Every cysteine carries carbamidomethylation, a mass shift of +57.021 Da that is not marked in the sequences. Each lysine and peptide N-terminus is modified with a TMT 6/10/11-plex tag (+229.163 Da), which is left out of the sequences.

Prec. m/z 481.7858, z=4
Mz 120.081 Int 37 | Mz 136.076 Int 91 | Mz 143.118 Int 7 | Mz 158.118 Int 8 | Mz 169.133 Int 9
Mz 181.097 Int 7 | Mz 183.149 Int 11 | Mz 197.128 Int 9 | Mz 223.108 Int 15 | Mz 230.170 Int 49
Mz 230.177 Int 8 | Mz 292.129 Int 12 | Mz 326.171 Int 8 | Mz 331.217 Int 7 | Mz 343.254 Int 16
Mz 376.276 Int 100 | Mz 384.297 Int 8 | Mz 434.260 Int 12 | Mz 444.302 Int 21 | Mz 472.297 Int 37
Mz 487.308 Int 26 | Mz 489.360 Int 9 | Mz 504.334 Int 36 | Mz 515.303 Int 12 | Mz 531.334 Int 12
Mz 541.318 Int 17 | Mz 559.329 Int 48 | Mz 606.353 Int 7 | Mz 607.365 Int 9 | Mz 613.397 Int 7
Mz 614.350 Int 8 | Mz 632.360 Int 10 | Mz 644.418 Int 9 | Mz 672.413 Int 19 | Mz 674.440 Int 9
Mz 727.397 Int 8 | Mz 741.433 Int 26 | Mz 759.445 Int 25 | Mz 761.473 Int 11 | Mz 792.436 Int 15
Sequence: LESLSYQLSGLQK (0.99)
Mods: only the fixed ones
Molecular formula: C81[13C]8H148N18[15N]2O26
Matched intensity: 71%
Bond coverage: 9 of 12
Organism: Homo sapiens
Measured neutral mass: 1923.114 Da
Residues the ladder does not order: Y6-L8, G10-L11
Annotated peaks:
Mz 120.081 Int 37 (unknown) | Mz 136.076 Int 91 (imm(Y)) | Mz 143.118 Int 7 (unknown) | Mz 158.118 Int 8 (unknown) | Mz 169.133 Int 9 (unknown)
Mz 181.097 Int 7 (unknown) | Mz 183.149 Int 11 (unknown) | Mz 197.128 Int 9 (unknown) | Mz 223.108 Int 15 (unknown) | Mz 230.170 Int 49 (whole tag)
Mz 230.177 Int 8 (unknown) | Mz 292.129 Int 12 (int. YQ) | Mz 326.171 Int 8 (unknown) | Mz 331.217 Int 7 (unknown) | Mz 343.254 Int 16 (b1)
Mz 376.276 Int 100 (y1) | Mz 384.297 Int 8 (unknown) | Mz 434.260 Int 12 (unknown) | Mz 444.302 Int 21 (a2) | Mz 472.297 Int 37 (b2)
Mz 487.308 Int 26 (y2-NH3) | Mz 489.360 Int 9 (unknown) | Mz 504.334 Int 36 (y2) | Mz 515.303 Int 12 (unknown) | Mz 531.334 Int 12 (a3)
Mz 541.318 Int 17 (b3-H2O) | Mz 559.329 Int 48 (b3) | Mz 606.353 Int 7 (unknown) | Mz 607.365 Int 9 (unknown) | Mz 613.397 Int 7 (unknown)
Mz 614.350 Int 8 (unknown) | Mz 632.360 Int 10 (unknown) | Mz 644.418 Int 9 (a4) | Mz 672.413 Int 19 (b4) | Mz 674.440 Int 9 (y4)
Mz 727.397 Int 8 (unknown) | Mz 741.433 Int 26 (b5-H2O) | Mz 759.445 Int 25 (b5) | Mz 761.473 Int 11 (y5) | Mz 792.436 Int 15 (unknown)

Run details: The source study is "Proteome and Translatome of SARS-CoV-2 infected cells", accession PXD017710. The sample derives from Homo sapiens. Conditions of this sample: run type: fraction series; material: cells; fraction: 6. The digesting enzyme was trypsin. Precursors were fragmented using HCD; instrument: Q Exactive HF.